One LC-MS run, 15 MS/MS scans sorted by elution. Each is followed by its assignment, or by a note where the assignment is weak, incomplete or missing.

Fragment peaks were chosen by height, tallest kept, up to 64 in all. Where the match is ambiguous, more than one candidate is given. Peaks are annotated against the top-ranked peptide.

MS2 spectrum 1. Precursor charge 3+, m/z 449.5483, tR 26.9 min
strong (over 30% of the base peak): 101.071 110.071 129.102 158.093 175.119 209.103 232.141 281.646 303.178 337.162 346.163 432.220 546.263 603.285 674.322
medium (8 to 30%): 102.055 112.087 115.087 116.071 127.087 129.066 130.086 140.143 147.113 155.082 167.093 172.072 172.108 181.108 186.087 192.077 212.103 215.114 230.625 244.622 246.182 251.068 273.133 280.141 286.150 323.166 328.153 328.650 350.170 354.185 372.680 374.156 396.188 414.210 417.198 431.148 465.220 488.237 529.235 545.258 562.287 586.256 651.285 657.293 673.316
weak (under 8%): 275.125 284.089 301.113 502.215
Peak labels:
m/z 175.12: y1 +R
m/z 232.14: y2 +G
m/z 303.18: y3 +A
m/z 432.22: y4 +E
m/z 546.26: y5 +N
m/z 603.29: y6 +G
m/z 674.32: y7 +A
m/z 209.10: b2 +AH
m/z 346.16: b3 +H
m/z 417.20: b4 +A
m/z 488.24: b5 +A
m/z 244.62: b5 2+
m/z 545.26: b6 +G
m/z 273.13: b6 2+
m/z 673.32: b7 +Q
m/z 337.16: b7 2+
m/z 372.68: b8 2+ +A
m/z 158.09: y1-NH3
m/z 215.11: y2-NH3
m/z 286.15: y3-NH3
m/z 414.21: y4-H2O
m/z 529.24: y5-NH3
m/z 586.26: y6-NH3
m/z 657.29: y7-NH3
m/z 328.15: b3-H2O
m/z 328.65: b7-NH3 2+
m/z 181.11: a2
m/z 129.07: AG internal
m/z 172.07: GN internal
m/z 186.09: GQ internal
m/z 275.13: HH internal
m/z 280.14: HAA internal
m/z 301.11: GNE internal
m/z 101.07: imm Q
m/z 102.06: imm E
m/z 110.07: imm H
m/z 112.09: imm R-NH3
Suggested sequence: AHHAAGQAGNEAGR, firm
Molecular formula: C53H83N23O19 | Monoisotopic mass: 1345.6236 Da | Residues the ladder does not order: A1-H2

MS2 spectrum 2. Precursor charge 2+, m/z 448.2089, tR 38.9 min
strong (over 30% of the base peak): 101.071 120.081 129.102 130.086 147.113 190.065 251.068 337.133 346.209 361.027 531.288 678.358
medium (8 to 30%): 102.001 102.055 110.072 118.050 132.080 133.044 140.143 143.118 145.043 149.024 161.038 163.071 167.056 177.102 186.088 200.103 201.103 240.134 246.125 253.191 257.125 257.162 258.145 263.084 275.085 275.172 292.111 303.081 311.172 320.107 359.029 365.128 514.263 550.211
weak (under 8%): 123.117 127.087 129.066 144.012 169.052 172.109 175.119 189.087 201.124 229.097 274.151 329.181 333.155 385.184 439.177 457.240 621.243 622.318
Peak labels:
m/z 147.11: y1 +K
m/z 275.17: y2 +Q
m/z 346.21: y3 +A
m/z 531.29: y5 +GQ
m/z 678.36: y6 +F
m/z 365.13: b2 +(cam)-C(cam)F
m/z 550.21: b4 +GQ
m/z 621.24: b5 +A
m/z 129.10: y1-H2O
m/z 130.09: y1-NH3
m/z 257.16: y2-H2O
m/z 258.15: y2-NH3
m/z 329.18: y3-NH3
m/z 457.24: y4-NH3
m/z 514.26: y5-NH3
m/z 190.07: a1
m/z 337.13: a2
m/z 172.11: QA-CO internal
m/z 186.09: GQ internal
m/z 200.10: QA internal
m/z 257.13: GQA internal
m/z 333.16: FGQ internal
m/z 385.18: GQAQ internal
m/z 101.07: imm Q
m/z 120.08: imm F
m/z 133.04: imm C(cam)
Suggested sequence: (cam)-C(cam)FGQAQK, fair

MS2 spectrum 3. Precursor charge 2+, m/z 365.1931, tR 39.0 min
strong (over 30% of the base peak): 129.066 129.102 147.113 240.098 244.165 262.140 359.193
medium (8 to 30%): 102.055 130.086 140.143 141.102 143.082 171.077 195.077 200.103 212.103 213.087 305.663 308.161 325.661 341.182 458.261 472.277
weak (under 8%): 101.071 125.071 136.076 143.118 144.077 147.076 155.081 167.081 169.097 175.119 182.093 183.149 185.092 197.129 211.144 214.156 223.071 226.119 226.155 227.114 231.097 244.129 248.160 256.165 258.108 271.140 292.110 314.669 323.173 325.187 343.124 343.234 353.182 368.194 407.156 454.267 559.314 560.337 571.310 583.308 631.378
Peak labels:
m/z 147.11: y1 +K
m/z 359.19: y3 +TE(-h2o)
m/z 472.28: y4 +I
m/z 258.11: b3 +EAG
m/z 129.10: y1-H2O
m/z 130.09: y1-NH3
m/z 341.18: y3-H2O
m/z 454.27: y4-H2O
m/z 583.31: y6-NH3
m/z 240.10: b3-H2O
m/z 353.18: b4-H2O
m/z 102.06: a1
Suggested sequence: EAGITE(-h2o)K, tentative; else EAGIT(-h2o)EK, tentative

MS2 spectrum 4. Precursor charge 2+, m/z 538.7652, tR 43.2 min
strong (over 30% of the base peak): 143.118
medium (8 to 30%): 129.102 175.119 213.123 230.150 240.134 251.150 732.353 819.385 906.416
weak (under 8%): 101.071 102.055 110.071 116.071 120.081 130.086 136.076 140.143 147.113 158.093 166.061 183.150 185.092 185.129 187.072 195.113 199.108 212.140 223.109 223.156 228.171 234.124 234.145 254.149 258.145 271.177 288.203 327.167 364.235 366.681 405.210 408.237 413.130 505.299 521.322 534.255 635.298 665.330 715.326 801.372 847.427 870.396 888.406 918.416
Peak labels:
m/z 175.12: y1 +R
m/z 405.21: y3 +TE
m/z 534.26: y4 +E
m/z 635.30: y5 +T
m/z 732.35: y6 +P
m/z 366.68: y6 2+
m/z 819.39: y7 +S
m/z 906.42: y8 +S
m/z 258.15: b2 +(cam)-IS
m/z 158.09: y1-NH3
m/z 715.33: y6-NH3
m/z 801.37: y7-H2O
m/z 888.41: y8-H2O
m/z 240.13: b2-H2O
m/z 327.17: b3-H2O
m/z 143.12: a1
m/z 230.15: a2
m/z 185.09: SP internal
m/z 199.11: PT internal
m/z 102.06: imm E
Suggested sequence: (cam)-ISSPTETER, good
Molecular formula: C43H73N13O19 | Monoisotopic mass: 1075.5146 Da | Residues the ladder does not order: T7-E8

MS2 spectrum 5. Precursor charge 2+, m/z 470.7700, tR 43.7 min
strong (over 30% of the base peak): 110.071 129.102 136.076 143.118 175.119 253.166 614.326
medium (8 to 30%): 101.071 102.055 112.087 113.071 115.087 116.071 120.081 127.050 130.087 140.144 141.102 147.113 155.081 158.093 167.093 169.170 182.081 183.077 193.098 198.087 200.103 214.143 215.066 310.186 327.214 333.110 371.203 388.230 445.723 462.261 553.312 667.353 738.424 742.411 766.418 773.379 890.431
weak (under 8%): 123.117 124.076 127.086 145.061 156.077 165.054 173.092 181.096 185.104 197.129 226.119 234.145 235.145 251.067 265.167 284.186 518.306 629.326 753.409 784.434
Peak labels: -
Suggested sequence: unidentified

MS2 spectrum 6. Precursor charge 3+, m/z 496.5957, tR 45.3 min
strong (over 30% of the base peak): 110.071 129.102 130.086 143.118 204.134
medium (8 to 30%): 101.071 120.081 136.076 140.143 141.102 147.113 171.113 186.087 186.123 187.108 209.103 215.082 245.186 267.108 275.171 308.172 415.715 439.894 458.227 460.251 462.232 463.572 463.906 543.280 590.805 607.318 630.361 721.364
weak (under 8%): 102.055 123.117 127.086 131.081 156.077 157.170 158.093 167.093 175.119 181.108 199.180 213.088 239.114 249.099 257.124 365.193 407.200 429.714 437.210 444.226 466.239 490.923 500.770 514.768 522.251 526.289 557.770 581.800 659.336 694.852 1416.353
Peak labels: -
Suggested sequence: unknown

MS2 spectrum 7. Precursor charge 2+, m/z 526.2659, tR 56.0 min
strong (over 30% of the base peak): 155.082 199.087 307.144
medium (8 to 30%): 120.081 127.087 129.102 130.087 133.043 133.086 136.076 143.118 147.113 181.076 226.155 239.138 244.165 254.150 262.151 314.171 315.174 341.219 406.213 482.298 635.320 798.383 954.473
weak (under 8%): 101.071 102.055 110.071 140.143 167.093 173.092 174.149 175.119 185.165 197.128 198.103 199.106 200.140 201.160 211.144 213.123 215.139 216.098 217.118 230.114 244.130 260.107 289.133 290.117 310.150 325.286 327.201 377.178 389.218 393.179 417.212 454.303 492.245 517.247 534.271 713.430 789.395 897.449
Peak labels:
m/z 147.11: y1 +K
m/z 307.14: y2 +C(cam)
m/z 406.21: y3 +V
m/z 534.27: y4 +Q
m/z 635.32: y5 +T
m/z 798.38: y6 +Y
m/z 897.45: y7 +V
m/z 954.47: y8 +G
m/z 155.08: b2 +PG
m/z 254.15: b3 +V
m/z 417.21: b4 +Y
m/z 129.10: y1-H2O
m/z 130.09: y1-NH3
m/z 289.13: y2-H2O
m/z 290.12: y2-NH3
m/z 517.25: y4-NH3
m/z 127.09: a2
m/z 226.16: a3
m/z 389.22: a4
m/z 393.18: YTQ internal
m/z 492.25: VYTQ internal
m/z 101.07: imm Q
m/z 133.04: imm C(cam)
m/z 136.08: imm Y
Suggested sequence: PGVYTQVC(cam)K, tentative; else PGVYTNLC(cam)K, tentative

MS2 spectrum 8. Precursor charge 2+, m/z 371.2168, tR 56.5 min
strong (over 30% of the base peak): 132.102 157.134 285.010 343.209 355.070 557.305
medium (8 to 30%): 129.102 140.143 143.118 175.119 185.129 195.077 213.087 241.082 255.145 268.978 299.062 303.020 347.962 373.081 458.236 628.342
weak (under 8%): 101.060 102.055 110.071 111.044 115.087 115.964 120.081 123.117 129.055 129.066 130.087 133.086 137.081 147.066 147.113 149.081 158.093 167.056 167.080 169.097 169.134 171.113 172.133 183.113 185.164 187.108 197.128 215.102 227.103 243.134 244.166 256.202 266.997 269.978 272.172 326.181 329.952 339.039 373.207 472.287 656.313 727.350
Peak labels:
m/z 175.12: y1 +R
m/z 272.17: y2 +P
m/z 343.21: y3 +A
m/z 458.24: y4 +D
m/z 557.31: y5 +V
m/z 628.34: y6 +A
m/z 185.13: b2 +LA
m/z 158.09: y1-NH3
m/z 255.15: y2-NH3
m/z 326.18: y3-NH3
m/z 157.13: a2
m/z 256.20: a3
Suggested sequence: LAVDAPR, firm
Molecular formula: C32H56N10O10 | Monoisotopic mass: 740.4181 Da | Residues the ladder does not order: none

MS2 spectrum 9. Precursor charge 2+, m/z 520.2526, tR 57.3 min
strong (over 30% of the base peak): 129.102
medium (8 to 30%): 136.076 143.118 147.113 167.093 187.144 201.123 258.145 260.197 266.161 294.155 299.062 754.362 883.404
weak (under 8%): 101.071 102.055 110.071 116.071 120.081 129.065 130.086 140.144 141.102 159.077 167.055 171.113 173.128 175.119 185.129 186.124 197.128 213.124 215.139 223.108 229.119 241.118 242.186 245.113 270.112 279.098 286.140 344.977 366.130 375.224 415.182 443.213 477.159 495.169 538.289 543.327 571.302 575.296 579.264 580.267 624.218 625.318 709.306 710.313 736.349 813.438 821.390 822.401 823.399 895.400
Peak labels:
m/z 147.11: y1 +K
m/z 260.20: y2 +L
m/z 375.22: y3 +D
m/z 538.29: y4 +Y
m/z 625.32: y5 +S
m/z 754.36: y6 +E
m/z 883.40: y7 +E
m/z 286.14: b2 +(cam)-VE
m/z 415.18: b3 +E
m/z 130.09: y1-NH3
m/z 242.19: y2-H2O
m/z 736.35: y6-H2O
m/z 129.10: a1
m/z 258.15: a2
m/z 201.12: DL-CO internal
m/z 229.12: DL internal
m/z 279.10: YD internal
m/z 366.13: SYD internal
m/z 495.17: ESYD internal
m/z 102.06: imm E
m/z 136.08: imm Y
Suggested sequence: (cam)-VEESYDLK, fair

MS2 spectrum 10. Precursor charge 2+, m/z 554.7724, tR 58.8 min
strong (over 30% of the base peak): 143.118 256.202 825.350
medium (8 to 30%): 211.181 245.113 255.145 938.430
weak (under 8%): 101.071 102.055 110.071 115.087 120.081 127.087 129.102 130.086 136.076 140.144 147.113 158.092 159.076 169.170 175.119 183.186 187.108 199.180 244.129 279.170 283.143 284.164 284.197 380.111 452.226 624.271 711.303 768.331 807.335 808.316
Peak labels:
m/z 175.12: y1 +R
m/z 452.23: y3 +NY
m/z 624.27: y5 +GD
m/z 711.30: y6 +S
m/z 768.33: y7 +G
m/z 825.35: y8 +G
m/z 938.43: y9 +L
m/z 284.20: b2 +(cam)-LL
m/z 158.09: y1-NH3
m/z 807.34: y8-H2O
m/z 808.32: y8-NH3
m/z 143.12: a1
m/z 256.20: a2
m/z 136.08: imm Y
Suggested sequence: (cam)-LLGGSGDNYR, good
Molecular formula: C46H73N15O17 | Monoisotopic mass: 1107.5309 Da | Residues the ladder does not order: G6-D7, N8-Y9

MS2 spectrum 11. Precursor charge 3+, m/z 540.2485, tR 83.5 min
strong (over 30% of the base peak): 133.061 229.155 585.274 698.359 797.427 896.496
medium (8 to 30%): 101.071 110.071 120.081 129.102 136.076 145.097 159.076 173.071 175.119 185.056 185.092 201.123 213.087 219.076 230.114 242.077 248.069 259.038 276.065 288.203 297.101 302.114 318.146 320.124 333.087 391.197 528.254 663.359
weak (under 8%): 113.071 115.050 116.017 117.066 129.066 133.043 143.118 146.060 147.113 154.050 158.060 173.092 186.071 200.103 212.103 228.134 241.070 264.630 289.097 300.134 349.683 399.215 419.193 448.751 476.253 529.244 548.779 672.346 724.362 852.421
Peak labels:
m/z 175.12: y1 +R
m/z 391.20: y3 +SE
m/z 528.25: y4 +H
m/z 264.63: y4 2+
m/z 585.27: y5 +G
m/z 698.36: y6 +L
m/z 349.68: y6 2+
m/z 797.43: y7 +V
m/z 399.22: y7 2+
m/z 896.50: y8 +V
m/z 448.75: y8 2+
m/z 672.35: y12 2+
m/z 276.07: b2 +DC(cam)
m/z 333.09: b3 +G
m/z 548.78: y9-H2O 2+
m/z 248.07: a2
m/z 212.10: GAT-H2O internal
m/z 230.11: GAT internal
m/z 289.10: C(cam)GA internal
m/z 419.19: TW(diox)V internal
m/z 110.07: imm H
m/z 133.04: imm C(cam)
Suggested sequence: DC(cam)GATW(diox)VVLGHSER, good
Molecular formula: C67H103N21O24S | Monoisotopic mass: 1617.7206 Da | Residues the ladder does not order: D1-C2, A4-W6, S12-E13

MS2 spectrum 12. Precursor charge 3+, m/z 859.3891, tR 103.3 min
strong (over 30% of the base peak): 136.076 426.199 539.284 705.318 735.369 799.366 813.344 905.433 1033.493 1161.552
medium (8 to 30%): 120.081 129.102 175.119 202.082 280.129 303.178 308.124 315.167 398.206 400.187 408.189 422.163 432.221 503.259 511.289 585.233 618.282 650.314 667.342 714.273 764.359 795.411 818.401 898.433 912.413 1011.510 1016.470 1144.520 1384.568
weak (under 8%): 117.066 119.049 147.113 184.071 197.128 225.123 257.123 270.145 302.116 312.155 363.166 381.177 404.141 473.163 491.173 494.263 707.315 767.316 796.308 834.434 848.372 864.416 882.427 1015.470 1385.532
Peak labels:
m/z 147.11: y1 +K
m/z 799.37: y7
m/z 400.19: y7 2+
m/z 898.43: y8 +V
m/z 1011.51: y9 +L
m/z 882.43: y17 2+
m/z 308.12: b2 +(cam)-SY
m/z 422.16: b4 +GG
m/z 585.23: b5 +Y
m/z 714.27: b6 +E
m/z 813.34: b7 +V
m/z 912.41: b8 +V
m/z 129.10: y1-H2O
m/z 735.37: y7-CH4SO
m/z 834.43: y8-CH4SO
m/z 1384.57: b14-H2O
m/z 117.07: a1
m/z 280.13: a2
m/z 184.07: GGS-H2O internal
m/z 202.08: GGS internal
m/z 302.12: PGM(ox) internal
m/z 136.08: imm Y
Suggested sequence: (cam)-SYGGYEVVGGSSDSYLVPGM(ox)TYSK, speculative

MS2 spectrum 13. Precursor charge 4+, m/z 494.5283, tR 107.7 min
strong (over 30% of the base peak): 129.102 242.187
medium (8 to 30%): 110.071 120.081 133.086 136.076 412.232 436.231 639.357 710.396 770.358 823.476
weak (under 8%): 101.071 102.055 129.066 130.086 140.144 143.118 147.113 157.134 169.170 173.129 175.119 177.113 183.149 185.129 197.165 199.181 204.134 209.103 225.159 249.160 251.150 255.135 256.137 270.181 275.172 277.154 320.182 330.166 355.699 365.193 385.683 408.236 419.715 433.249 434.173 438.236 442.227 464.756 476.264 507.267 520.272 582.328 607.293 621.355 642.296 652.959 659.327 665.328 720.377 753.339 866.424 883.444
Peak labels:
m/z 147.11: y1 +K
m/z 204.13: y2 +G
m/z 275.17: y3 +A
m/z 412.23: y4 +H
m/z 582.33: y6 +GL
m/z 639.36: y7 +G
m/z 320.18: y7 2+
m/z 710.40: y8 +A
m/z 355.70: y8 2+
m/z 823.48: y9 +L
m/z 270.18: b2 +(cam)-VL
m/z 433.25: b3 +Y
m/z 520.27: b8 2+
m/z 130.09: y1-NH3
m/z 129.10: a1
m/z 242.19: a2
m/z 129.07: AG internal
m/z 157.13: LA-CO internal
m/z 185.13: LA internal
m/z 209.10: HA internal
m/z 249.16: LY-CO internal
m/z 251.15: LH internal
m/z 277.15: LY internal
m/z 365.19: LHN internal
m/z 101.07: imm Q
m/z 110.07: imm H
m/z 136.08: imm Y
Suggested sequence: (cam)-VLYLHNNQLLAGGLHAGK, fair

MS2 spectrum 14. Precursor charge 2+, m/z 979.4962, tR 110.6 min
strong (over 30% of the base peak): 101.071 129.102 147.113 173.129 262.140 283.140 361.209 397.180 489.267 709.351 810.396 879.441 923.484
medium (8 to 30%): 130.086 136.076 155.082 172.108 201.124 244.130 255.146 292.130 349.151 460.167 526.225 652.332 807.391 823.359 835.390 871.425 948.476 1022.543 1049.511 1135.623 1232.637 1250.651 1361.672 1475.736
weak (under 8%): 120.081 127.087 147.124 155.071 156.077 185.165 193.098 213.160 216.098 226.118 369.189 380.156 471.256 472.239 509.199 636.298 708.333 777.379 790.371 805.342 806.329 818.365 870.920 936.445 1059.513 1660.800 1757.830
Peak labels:
m/z 147.11: y1 +K
m/z 262.14: y2 +D
m/z 361.21: y3 +V
m/z 489.27: y4 +Q
m/z 652.33: y5 +Y
m/z 709.35: y6 +G
m/z 810.40: y7 +T
m/z 923.48: y8 +L
m/z 1022.54: y9 +V
m/z 1135.62: y10 +L
m/z 1232.64: y11 +D(-h2o)
m/z 1475.74: y13 +NE
m/z 1660.80: y15 +GQ
m/z 879.44: y16 2+ +P
m/z 201.12: b2 +SL
m/z 823.36: b8
m/z 936.45: b9 +L
m/z 129.10: y1-H2O
m/z 130.09: y1-NH3
m/z 244.13: y2-H2O
m/z 471.26: y4-H2O
m/z 472.24: y4-NH3
m/z 870.92: y16-NH3 2+
m/z 708.33: b7-H2O
m/z 805.34: b8-H2O
m/z 806.33: b8-NH3
m/z 173.13: a2
m/z 127.09: PG-CO internal
m/z 155.08: PG internal
m/z 185.17: LV-CO internal
m/z 213.16: LV internal
m/z 283.14: PGQ internal
m/z 292.13: YQ internal
m/z 349.15: GYQ internal
m/z 397.18: PGQN internal
m/z 526.23: PGQNE internal
m/z 101.07: imm Q
m/z 136.08: imm Y
m/z 871.43: y16-NH3 2+ isotope
Suggested sequence: SLPGQNED(-h2o)LVLTGYQVDK, fair; else SLPGQNE(-h2o)DLVLTGYQVDK, speculative

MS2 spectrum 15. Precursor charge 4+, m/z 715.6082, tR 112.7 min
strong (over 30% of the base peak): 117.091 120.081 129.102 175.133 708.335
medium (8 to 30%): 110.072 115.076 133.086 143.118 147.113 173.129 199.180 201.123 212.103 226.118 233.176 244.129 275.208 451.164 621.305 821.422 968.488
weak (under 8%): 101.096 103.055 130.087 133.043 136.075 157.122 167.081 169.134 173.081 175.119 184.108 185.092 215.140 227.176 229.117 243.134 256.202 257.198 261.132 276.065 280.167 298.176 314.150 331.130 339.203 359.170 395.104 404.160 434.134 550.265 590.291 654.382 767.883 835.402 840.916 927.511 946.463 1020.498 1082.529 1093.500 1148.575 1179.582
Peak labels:
m/z 147.11: y1 +K
m/z 275.21: y2 +K
m/z 550.27: y4 +C(cam)D
m/z 621.31: y5 +A
m/z 708.34: y6 +S
m/z 821.42: y7 +L
m/z 968.49: y8 +F
m/z 1082.53: y9 +N
m/z 1179.58: y10 +P
m/z 590.29: y10 2+
m/z 243.13: b2 +IE
m/z 129.10: y1-H2O
m/z 130.09: y1-NH3
m/z 257.20: y2-H2O
m/z 215.14: a2
m/z 280.17: PSL-H2O internal
m/z 298.18: PSL internal
m/z 359.17: FPN internal
m/z 404.16: C(cam)DK internal
m/z 434.13: SAC(cam)D internal
m/z 120.08: imm F
m/z 133.04: imm C(cam)
Suggested sequence: IEKPSLLTM(ox)MKEN(deam)FPNFLSAC(cam)DKK with an M+1 precursor, good
Molecular formula: C126H204N30O39S3 | Monoisotopic mass: 2857.4064 Da | Residues the ladder does not order: I1-E2, K3-F14, C21-D22

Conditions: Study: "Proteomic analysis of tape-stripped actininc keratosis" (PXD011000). This sample is of Homo sapiens origin. Recorded for this sample: material: skin stratum corneum (tape strip); clinical group: actinic keratosis lesion. Proteolysis: trypsin. Instrument = Q Exactive; fragmentation = HCD.